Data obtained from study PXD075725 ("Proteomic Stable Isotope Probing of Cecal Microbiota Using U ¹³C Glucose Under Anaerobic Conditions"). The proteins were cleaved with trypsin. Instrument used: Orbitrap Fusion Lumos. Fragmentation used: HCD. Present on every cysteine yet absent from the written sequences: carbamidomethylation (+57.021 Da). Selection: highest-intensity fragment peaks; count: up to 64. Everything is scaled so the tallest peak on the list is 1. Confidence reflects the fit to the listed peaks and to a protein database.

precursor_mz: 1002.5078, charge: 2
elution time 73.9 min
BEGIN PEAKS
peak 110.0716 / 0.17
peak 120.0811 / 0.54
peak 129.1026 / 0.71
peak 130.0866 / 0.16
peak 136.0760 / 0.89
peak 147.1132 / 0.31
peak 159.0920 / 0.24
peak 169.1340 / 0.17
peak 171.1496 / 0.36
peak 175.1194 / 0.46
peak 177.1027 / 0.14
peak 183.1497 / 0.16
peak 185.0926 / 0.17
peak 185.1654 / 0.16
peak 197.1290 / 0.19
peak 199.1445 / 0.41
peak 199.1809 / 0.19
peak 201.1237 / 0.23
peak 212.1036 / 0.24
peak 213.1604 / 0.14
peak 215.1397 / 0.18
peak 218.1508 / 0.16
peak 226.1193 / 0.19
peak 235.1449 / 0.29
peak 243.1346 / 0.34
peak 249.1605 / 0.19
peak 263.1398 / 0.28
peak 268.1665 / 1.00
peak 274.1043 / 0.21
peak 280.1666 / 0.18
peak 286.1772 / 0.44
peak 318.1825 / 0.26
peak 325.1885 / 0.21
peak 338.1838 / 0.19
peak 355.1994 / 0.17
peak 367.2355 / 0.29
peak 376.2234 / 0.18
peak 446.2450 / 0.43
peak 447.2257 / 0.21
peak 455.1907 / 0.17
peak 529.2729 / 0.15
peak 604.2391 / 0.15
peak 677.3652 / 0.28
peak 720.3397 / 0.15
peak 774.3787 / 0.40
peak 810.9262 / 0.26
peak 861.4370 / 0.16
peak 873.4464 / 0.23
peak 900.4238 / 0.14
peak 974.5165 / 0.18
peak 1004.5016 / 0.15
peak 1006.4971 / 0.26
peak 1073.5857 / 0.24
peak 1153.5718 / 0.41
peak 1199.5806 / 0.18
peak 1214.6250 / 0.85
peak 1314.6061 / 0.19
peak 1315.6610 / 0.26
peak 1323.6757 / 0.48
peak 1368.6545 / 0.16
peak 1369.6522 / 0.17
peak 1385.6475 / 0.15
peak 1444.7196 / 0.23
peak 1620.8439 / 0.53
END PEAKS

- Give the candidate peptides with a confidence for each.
  GFLEIETPMLVGSTPEGAR
Certainty: 99%

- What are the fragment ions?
  - immonium F, 120.0811
- y1, 175.1194
- a2, 177.1027
- b3, 318.1825
- b4, 447.2257
- y5, 529.2729
- y8, 774.3787
- y9, 873.4464
- y12, 1214.6250
- y13, 1315.6610
- y14, 1444.7196